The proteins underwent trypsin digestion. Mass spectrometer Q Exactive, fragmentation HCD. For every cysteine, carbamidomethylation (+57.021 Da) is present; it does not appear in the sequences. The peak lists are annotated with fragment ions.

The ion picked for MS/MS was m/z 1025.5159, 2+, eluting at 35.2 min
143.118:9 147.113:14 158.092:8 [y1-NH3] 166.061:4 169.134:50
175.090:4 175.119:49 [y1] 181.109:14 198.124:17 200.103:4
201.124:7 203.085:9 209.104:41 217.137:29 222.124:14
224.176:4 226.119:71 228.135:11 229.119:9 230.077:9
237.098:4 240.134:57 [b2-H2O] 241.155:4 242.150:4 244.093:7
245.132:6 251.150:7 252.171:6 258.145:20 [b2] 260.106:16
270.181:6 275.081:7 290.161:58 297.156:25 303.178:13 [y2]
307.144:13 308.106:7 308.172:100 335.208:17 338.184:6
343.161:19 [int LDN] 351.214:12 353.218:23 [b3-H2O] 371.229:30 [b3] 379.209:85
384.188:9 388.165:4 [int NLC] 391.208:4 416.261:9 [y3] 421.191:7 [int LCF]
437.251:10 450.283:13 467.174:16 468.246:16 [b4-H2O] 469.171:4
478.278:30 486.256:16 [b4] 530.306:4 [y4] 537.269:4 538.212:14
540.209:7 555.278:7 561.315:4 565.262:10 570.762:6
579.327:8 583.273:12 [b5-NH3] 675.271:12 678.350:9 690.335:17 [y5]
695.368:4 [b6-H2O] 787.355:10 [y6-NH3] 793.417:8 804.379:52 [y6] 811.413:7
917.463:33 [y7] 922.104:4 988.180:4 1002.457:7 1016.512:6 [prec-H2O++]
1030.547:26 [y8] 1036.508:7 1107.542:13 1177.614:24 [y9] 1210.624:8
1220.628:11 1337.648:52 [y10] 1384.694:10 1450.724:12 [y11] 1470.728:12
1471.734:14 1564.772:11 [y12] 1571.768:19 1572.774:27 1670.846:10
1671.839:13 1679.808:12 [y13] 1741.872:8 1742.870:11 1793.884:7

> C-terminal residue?
That is arginine (R).

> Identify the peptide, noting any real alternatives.
EKLDNLCFLINCNLQR
Conf.: 99%
Could also be: nothing close

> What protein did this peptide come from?
Pyruvate dehydrogenase E1 component (aceE, A0ABR9Z730), residues 247 to 262.

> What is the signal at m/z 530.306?
The ion y4 accounts for m/z 530.306: the last 4 residues (NLQR), charge 1+.

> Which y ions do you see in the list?
y1, y2, y3, y4, y5, y6, y7, y8, y9, y10, y11, y12 and y13.